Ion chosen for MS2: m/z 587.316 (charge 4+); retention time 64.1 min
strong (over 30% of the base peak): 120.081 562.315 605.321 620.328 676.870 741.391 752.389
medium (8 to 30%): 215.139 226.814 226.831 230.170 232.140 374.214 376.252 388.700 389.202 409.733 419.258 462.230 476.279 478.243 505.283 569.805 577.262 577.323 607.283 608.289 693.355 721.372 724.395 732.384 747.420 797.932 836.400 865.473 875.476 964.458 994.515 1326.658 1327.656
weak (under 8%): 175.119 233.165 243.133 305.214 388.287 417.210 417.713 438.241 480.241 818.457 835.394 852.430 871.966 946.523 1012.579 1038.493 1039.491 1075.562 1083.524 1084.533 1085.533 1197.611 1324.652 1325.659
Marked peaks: {"175.12": "y1", "232.14": "y2", "462.23": "y4", "577.26": "y5", "505.28": "y6++", "569.81": "y7++", "620.33": "y8++", "676.87": "y9++", "741.39": "y10++", "797.93": "y11++", "419.26": "b1", "476.28": "b2", "605.32": "b3", "752.39": "b4", "865.47": "b5", "994.52": "b6", "732.38": "y10-H2O++", "577.32": "a3", "724.40": "a4", "215.14": "int. IT", "243.13": "int. IE", "120.08": "imm. F", "305.21": "whole tag"}
Possible sequences:
1. [+304.2071]-NGEFIEITEK[+304.2071]DTEGR, 99%
Mods: a TMTpro tag on the N-terminus and a TMTpro tag on K10
Theoretical neutral mass: 2345.2360 Da
Matched intensity: 61%
Cleavages seen: 13 of 14
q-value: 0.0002
Observed mass: 2345.235 Da
Residues whose order the peaks leave open: T12-E13
Likely co-fragmented peptide: [+304.2071]-AADMTGADIEAMTR/3 at m/z 586.29, with y4 478.24, b3 562.32, y5 607.28, b4 693.36, y7 835.39

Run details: Enzymatic digestion was performed using trypsin. The instrument in this experiment was Orbitrap Fusion Lumos.